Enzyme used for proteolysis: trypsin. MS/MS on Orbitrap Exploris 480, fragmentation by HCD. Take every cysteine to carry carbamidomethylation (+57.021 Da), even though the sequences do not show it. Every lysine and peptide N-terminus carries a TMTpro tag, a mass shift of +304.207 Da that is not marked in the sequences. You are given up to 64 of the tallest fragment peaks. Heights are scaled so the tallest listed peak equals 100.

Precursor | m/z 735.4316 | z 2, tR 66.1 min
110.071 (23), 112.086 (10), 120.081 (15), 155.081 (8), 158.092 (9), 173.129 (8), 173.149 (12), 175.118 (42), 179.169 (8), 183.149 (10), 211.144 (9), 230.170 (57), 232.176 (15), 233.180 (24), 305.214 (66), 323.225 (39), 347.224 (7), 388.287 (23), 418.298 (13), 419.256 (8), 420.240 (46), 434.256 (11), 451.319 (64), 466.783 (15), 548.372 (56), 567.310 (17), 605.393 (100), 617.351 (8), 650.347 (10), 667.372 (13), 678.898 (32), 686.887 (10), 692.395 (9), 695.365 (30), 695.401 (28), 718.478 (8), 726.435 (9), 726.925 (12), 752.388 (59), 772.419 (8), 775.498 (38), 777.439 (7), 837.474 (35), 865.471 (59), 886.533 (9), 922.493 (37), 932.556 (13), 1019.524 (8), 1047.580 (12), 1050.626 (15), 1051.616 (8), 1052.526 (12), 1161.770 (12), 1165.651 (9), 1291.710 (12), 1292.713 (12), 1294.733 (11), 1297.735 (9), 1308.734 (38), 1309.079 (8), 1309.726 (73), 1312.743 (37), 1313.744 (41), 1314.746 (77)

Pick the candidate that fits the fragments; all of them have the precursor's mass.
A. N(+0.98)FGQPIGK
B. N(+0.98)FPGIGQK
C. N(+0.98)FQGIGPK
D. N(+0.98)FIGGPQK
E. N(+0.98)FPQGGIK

C: N(+0.98)FQGIGPK. Ion types: b and y; matched: 6 for A, 4 for B, 12 for C, 4 for D and 4 for E.

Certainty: confident
Peak assignments: 120.081 = Imm-F, 305.214 = intact tag, 420.240 = b1+, 451.319 = y1+, 548.372 = y2+, 567.310 = b2+, 605.393 = y3+, 667.372 = a3+, 695.365 = b3+, 718.478 = y4+, 726.925 = prec-NH3++, 752.388 = b4+, 775.498 = y5+, 837.474 = a5+, 865.471 = b5+, 886.533 = y6-NH3+, 922.493 = b6+, 1050.626 = y7+